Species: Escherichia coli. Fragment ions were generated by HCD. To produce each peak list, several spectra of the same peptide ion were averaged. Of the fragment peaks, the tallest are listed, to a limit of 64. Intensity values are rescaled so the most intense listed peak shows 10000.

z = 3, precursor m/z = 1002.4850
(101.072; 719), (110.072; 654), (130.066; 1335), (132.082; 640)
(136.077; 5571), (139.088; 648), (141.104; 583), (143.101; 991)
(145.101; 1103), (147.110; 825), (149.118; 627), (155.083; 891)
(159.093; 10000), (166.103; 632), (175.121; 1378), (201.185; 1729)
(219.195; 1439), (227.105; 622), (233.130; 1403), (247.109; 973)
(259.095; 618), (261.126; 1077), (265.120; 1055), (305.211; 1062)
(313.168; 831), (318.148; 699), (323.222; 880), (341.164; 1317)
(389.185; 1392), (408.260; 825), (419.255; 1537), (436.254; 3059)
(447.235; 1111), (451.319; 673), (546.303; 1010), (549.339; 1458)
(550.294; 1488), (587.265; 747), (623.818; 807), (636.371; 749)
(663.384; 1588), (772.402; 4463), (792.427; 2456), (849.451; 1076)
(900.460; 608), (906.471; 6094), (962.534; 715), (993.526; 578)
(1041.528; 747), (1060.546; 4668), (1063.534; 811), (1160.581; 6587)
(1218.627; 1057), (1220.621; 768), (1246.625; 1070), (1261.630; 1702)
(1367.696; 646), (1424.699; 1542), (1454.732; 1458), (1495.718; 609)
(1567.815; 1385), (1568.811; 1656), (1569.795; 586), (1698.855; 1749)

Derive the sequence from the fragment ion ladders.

A neutral mass of 3004.433 Da follows from the precursor at m/z 1002.4850 with charge 3+.

y ladder as read from the C-terminus, with water plus a proton (19.018) as the base:
y1 175.121: +156.103 = R
y? 447.235: +272.114 = a stretch that the mass alone does not identify
y? 546.303: +99.068 = V
y? 772.402: +226.099 = a gap that fits E + P (order open)
y? 900.460: +128.058 = Q
y? 1063.534: +163.074 = Y
y? 1160.581: +97.047 = P
y? 1261.630: +101.049 = T
y? 1424.699: +163.069 = Y
y? 1495.718: +71.019 = A
The whole peptide (MH+) lies 1509.72 above the last y ion, matching a stretch that the mass alone does not identify

Here is the b series, read from the N-terminus and starting from a proton (1.007):
b1 419.255: +418.248 = N with the terminal +304.21
b2 550.294: +131.039 = M
b3 663.384: +113.090 = L/I
b4 792.427: +129.043 = E
b5 906.471: +114.044 = N
b7 1060.546: +154.075 = a gap that fits G + P (order open)
b8 1246.625: +186.079 = W

Joining the ladders at b 1246.625 and y 1495.718: 264.10 = a gap that fits T + Y (order open)

The steps fix [iTRAQ8plex]-NMLEN[gap 154.075]W[gap 264.10]AYTPYQ[gap 226.099]V[gap 272.114]R, where a mass stands for residues that they leave open. L stands for leucine or isoleucine, which have the same mass.

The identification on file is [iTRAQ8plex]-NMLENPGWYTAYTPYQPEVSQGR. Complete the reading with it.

PG accounts for the 154.075 gap (calc. 154.074).
YT accounts for the 264.10 gap (calc. 264.111).
PE accounts for the 226.099 gap (calc. 226.095).
SQG accounts for the 272.114 gap (calc. 272.112).
Peptide mass: 3004.433 Da (calculated).

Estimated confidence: 0.99
Assigned peaks:
101.07	imm. Q
136.08	imm. Y
155.08	internal PG
159.09	imm. W
175.12	y(1)
227.11	internal PE
233.13	internal PY-28
247.11	internal YT-18
261.13	internal PY
265.12	internal YT
305.21	intact tag
341.16	internal PGW
389.19	internal PYQ
419.26	b(1)
447.24	y(4)
546.30	y(5)
550.29	b(2)
663.38	b(3)
772.40	y(7)
792.43	b(4)
900.46	y(8)
906.47	b(5)
1060.55	b(7)
1063.53	y(9)
1160.58	y(10)
1218.63	a(8)
1246.63	b(8)
1261.63	y(11)
1424.70	y(12)
1495.72	y(13)